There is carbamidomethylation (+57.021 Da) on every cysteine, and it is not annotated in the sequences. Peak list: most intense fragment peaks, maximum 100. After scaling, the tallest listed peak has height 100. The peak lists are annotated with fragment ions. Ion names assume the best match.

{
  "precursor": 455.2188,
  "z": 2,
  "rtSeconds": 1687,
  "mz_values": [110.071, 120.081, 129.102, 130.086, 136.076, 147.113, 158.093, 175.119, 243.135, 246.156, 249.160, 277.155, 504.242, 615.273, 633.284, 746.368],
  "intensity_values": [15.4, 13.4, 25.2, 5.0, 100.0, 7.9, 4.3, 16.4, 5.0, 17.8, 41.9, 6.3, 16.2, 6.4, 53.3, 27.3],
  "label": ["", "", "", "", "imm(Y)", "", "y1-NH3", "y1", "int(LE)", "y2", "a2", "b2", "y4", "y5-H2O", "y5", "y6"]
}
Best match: YLEEEAR - confident
PTMs: none
Monoisotopic mass: 908.4240 Da
Precursor mass error: -1.0 ppm
Intensity explained: 82%
Bond coverage: 5 of 6
Protein's organism: Solanum lycopersicum

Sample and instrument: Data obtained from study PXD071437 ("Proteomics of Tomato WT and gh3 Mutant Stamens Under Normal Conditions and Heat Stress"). This sample is of Solanum lycopersicum origin. Sample details: strain: Micro-Tom; material: stamens from 10 mm floral buds. Proteolysis was carried out with trypsin. Note that the instrument was Q Exactive.